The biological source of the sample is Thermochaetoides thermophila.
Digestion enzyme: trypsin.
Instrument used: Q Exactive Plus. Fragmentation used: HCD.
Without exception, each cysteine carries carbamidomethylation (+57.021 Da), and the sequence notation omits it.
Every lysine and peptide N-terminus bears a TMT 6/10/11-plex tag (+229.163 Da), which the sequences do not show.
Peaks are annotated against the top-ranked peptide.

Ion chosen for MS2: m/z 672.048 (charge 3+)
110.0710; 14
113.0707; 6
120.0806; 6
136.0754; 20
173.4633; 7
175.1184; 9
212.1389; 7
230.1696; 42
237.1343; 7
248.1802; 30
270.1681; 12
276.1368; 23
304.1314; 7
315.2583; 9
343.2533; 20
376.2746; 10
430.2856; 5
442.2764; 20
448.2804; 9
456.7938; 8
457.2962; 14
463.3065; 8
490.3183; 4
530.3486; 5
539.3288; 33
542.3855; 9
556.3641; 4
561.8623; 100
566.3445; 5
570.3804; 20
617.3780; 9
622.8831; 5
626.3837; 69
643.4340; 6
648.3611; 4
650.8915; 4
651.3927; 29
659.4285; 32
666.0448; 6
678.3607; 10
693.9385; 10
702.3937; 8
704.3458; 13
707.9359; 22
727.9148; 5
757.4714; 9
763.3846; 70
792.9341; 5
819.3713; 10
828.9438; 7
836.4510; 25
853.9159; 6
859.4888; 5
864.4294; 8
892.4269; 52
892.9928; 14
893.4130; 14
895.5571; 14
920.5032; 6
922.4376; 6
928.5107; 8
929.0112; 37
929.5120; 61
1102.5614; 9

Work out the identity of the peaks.
y1 +K 376.2746; y2 +S 463.3065; y4 +PV 659.4285; y6++ +PR 456.7938; y8++ +PL 561.8623; y9++ +E 626.3837; y12++ +MSD 792.9341; y13++ +S 836.4510; b1 +L 343.2533; b2 +S 430.2856; b4 +MS 648.3611; b5 +D 763.3846; b6 +E 892.4269; b8 +PL 1102.5614; b10++ +PR 678.3607; y6-NH3 895.5571; y6-NH3++ 448.2804; y9-H2O++ 617.3780; a1 315.2583; a6 864.4294; prec-H2O+++ 666.0448; whole tag 230.1696

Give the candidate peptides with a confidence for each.
LSMSDEPLPRPVSK
Certainty: 99%

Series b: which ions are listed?
b1, b2, b4, b5, b6, b8 and b10.

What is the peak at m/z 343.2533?
The m/z 343.2533 peak is b1, meaning the first residue (L), charge 1+.

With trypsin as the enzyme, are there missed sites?
Missed sites: 0.